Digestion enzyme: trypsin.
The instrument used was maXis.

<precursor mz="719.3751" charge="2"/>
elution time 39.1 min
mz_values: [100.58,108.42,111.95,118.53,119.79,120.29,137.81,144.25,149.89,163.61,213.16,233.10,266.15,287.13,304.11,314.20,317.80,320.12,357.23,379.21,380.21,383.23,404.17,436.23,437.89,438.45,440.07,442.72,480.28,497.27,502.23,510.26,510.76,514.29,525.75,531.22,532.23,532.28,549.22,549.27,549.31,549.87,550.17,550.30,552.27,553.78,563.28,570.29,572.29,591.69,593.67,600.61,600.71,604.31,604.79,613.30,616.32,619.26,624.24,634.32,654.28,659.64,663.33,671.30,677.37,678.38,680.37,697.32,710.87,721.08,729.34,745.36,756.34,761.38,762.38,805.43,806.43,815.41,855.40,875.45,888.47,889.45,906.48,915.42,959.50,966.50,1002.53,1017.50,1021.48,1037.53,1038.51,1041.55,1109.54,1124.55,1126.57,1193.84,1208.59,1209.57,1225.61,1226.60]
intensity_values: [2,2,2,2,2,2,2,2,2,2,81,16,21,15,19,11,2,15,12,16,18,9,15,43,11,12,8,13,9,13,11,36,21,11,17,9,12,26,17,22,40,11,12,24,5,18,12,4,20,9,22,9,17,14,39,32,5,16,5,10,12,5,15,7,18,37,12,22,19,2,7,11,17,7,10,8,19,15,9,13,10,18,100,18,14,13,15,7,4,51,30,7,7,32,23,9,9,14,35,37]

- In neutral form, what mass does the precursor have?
  (m/z − 1.00728) × 2 = 1436.736 Da.

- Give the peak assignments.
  [(379.21, "y3 +GFR"), (436.23, "y4 +G"), (549.31, "y5 +L"), (677.37, "y6 +Q"), (805.43, "y7 +Q"), (906.48, "y8 +T"), (1037.53, "y9 +M"), (1124.55, "y10 +S"), (1225.61, "y11 +T"), (613.30, "y11(2+)"), (213.16, "b2 +LV"), (532.28, "b5 +TSM"), (761.38, "b7 +TQ"), (889.45, "b8 +Q"), (1002.53, "b9 +L"), (888.47, "y8-H2O"), (510.26, "y9-H2O(2+)"), (510.76, "y9-NH3(2+)"), (553.78, "y10-H2O(2+)"), (1208.59, "y11-NH3"), (604.79, "y11-NH3(2+)"), (383.23, "b4-H2O"), (1041.55, "b10-H2O"), (710.87, "precursor-NH3(2+)"), (1226.60, "y11 13C")]

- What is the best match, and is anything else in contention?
  LVTSMTQQLGGFR - 99%

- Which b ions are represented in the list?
  b2, b5, b7, b8 and b9.

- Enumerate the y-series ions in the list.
  y3, y4, y5, y6, y7, y8, y9, y10 and y11.

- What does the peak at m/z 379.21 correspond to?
  The peak at m/z 379.21 is assigned to y3, which represents the last 3 residues (GFR), charge 1+.

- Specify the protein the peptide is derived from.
  Laminin subunit beta 3 (LAMB3, F1MMK1, Bos taurus), residues 1028 to 1040.